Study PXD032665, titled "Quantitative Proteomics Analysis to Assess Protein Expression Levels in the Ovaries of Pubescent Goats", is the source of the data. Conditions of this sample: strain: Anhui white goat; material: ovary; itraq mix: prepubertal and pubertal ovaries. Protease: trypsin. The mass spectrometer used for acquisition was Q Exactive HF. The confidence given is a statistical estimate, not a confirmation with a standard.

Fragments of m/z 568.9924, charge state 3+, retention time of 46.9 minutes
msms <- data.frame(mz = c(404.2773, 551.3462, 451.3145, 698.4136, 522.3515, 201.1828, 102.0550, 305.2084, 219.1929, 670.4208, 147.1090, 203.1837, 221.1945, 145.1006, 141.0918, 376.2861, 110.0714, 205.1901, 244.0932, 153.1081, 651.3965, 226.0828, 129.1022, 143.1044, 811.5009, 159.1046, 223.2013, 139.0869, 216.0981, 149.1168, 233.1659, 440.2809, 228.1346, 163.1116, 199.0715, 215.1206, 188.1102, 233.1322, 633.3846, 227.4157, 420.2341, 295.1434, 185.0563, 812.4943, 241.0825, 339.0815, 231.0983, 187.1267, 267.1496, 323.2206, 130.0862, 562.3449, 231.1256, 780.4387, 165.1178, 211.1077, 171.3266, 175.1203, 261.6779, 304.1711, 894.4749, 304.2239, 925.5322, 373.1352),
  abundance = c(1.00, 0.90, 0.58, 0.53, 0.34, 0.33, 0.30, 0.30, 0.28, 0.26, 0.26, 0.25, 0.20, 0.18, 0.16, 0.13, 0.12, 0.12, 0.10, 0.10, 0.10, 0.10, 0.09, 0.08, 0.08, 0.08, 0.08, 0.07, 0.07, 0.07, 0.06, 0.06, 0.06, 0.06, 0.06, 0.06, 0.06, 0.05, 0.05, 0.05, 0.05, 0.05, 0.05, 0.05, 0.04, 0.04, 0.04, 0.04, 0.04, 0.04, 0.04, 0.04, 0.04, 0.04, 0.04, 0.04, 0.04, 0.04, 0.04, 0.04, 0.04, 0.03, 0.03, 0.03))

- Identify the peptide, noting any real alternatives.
  (itraq8)-VFFINEEAK(itraq8) - 0.99

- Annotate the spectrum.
  y1 = 451.3145 | y2 = 522.3515 | y2²⁺ = 261.6779 | y3 = 651.3965 | y4 = 780.4387 | y5 = 894.4749 | b1 = 404.2773 | b2 = 551.3462 | b3 = 698.4136 | b4 = 811.5009 | b5 = 925.5322 | y3-H2O = 633.3846 | a1 = 376.2861 | a3 = 670.4208 | int(NE-CO) = 216.0981 | int(NE-H2O) = 226.0828 | int(IN) = 228.1346 | int(NE) = 244.0932 | int(FF-CO) = 267.1496 | int(FF) = 295.1434 | int(NEE) = 373.1352 | immonium E = 102.0550 | intact tag = 305.2084